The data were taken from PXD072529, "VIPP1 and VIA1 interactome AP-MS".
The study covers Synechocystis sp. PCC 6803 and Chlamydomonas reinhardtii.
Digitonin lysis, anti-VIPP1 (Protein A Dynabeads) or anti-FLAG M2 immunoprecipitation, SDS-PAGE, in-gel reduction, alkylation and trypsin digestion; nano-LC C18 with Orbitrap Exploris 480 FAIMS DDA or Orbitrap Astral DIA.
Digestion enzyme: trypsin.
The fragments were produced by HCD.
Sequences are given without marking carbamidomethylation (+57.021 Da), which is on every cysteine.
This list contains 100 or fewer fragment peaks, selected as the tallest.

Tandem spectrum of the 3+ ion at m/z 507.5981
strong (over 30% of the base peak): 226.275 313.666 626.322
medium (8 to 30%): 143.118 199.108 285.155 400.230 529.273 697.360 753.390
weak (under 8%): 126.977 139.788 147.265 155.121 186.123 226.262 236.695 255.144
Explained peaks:
y4: 400.230
y5: 529.273
y6: 626.322
y6++: 313.666
y7: 697.360
b3: 285.155
b9: 753.390
y2-NH3: 255.144
a2: 143.118
First choice: AVNVTGPGGAAPEGAPR [0.90]
Modified residues: none
Calculated monoisotopic mass: 1519.7743 Da
Matched intensity: 54%
From protein: Putative nucleic acid binding protein (Nab1, Q8GV23)
Location: 67-83
Species: Chlamydomonas reinhardtii
Stretches of unproven order: A1-N3, V4-G9, G14-R17